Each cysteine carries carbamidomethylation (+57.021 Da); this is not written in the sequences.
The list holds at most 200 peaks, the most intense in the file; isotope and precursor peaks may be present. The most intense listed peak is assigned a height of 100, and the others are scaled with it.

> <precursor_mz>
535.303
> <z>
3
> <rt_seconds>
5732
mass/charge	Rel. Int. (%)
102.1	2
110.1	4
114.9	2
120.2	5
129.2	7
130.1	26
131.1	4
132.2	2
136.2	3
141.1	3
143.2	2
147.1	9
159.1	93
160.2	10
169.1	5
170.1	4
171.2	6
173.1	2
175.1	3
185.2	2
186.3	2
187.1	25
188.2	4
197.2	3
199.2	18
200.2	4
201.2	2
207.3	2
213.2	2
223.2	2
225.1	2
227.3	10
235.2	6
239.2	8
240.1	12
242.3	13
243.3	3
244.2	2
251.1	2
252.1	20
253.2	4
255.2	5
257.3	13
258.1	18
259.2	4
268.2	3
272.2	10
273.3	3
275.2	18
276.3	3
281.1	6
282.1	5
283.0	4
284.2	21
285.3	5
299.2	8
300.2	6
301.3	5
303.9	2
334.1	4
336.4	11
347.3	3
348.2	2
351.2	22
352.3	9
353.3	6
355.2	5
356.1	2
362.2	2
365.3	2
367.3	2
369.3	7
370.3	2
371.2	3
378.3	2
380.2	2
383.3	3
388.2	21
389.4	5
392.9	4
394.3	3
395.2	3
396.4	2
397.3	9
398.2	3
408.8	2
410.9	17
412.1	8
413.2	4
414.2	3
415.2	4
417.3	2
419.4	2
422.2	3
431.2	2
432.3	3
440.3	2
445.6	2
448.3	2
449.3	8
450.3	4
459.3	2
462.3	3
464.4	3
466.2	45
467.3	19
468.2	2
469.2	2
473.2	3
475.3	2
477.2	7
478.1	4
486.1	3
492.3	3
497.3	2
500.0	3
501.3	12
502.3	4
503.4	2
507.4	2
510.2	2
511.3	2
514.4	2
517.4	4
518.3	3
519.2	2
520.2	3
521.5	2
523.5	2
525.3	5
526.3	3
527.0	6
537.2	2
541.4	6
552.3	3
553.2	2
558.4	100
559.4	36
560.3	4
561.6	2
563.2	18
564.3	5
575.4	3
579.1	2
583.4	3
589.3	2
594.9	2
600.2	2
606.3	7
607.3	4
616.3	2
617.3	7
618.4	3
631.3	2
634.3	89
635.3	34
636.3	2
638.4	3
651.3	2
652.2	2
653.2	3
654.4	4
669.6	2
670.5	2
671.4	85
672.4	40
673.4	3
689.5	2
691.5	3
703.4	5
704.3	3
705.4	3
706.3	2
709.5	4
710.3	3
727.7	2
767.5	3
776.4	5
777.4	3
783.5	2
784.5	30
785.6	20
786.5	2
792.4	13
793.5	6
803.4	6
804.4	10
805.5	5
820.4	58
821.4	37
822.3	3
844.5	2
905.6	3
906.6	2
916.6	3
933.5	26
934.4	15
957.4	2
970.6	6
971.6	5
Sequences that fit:
  NHVDPAWLIGLLQK, high
Modified residues: none
Elemental formula: C75H118N20O19
Precursor neutral mass: 1602.887 Da
Order not fixed by the main ion series: N1-H2
Ion assignments:
558.4  y5
159.1  imm W
634.3  b6
671.4  y6
820.4  b7
466.2  b4
672.4  y6 isotope
821.4  b7 isotope
559.4  y5 isotope
635.3  b6 isotope
784.5  y7
130.1  y1-NH3
933.5  b8
351.2  b3
388.2  y3
252.1  b2
785.6  y7 isotope
563.2  b5
275.2  y2
258.1  y2-NH3
410.9  b7^2
934.4  b8 isotope
257.3  y2-H2O
501.3  y4
336.4  y6^2
147.1  y1
449.3  b4-NH3
564.3  b5 isotope
502.3  y4 isotope
110.1  imm H

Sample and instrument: The sample: organism: Salmonella enterica serovar Typhimurium; material: cells; medium: M9CA medium with glucose. Peptides were generated by digestion with trypsin. The measurements were made on Orbitrap Fusion Lumos. Fragment masses are of low resolution, good to about 0.5 m/z.